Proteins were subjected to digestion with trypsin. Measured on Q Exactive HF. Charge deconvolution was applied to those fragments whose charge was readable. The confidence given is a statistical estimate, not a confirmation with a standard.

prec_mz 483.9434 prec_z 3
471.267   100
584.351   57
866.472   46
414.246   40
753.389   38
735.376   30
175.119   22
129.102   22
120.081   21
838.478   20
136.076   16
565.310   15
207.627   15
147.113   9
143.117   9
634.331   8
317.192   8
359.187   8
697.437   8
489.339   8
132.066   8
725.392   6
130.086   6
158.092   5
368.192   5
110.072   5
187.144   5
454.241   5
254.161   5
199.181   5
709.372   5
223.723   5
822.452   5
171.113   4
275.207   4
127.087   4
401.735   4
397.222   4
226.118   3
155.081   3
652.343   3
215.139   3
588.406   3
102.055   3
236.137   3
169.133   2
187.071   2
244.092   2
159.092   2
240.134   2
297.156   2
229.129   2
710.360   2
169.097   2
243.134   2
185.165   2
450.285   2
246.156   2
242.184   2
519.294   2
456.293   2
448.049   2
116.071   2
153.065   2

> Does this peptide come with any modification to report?
The answer is no.

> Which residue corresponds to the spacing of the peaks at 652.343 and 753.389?
Spacing 101.046 -> threonine (T), residue mass 101.048.

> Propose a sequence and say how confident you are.
RPPVDSTLLGPAAR [99%]

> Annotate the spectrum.
y1 = 175.12, y2 = 246.16, y3 = 317.19, y4 = 414.25, y4²⁺ = 207.63, y5 = 471.27, y5²⁺ = 236.14, y6 = 584.35, y7 = 697.44, b2 = 254.16, b4 = 450.29, b5 = 565.31, b6 = 652.34, b7 = 753.39, b8 = 866.47, y1-NH3 = 158.09, y2-NH3 = 229.13, y4-NH3 = 397.22, y5-NH3 = 454.24, b6-H2O = 634.33, b7-H2O = 735.38, b7-H2O²⁺ = 368.19, a7 = 725.39, a8 = 838.48, int GP-CO = 127.09, int LG-CO = 143.12, int GP = 155.08, int PA = 169.10, int LG = 171.11, int TL-CO = 187.14, int TL = 215.14, int GPA = 226.12, int PAA = 240.13, int GPAA = 297.16

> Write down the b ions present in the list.
b2, b4, b5, b6, b7 and b8.

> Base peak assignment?
Assignment for m/z 471.267: y5, i.e. the last 5 residues (GPAAR), charge 1+.

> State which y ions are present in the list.
y1, y2, y3, y4, y5, y6 and y7.

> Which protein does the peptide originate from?
Glutamate synthase [NADH] (VDGE_06784, A0A444S7W0), residues 163 to 176; it is shared, with other genes numbering 1.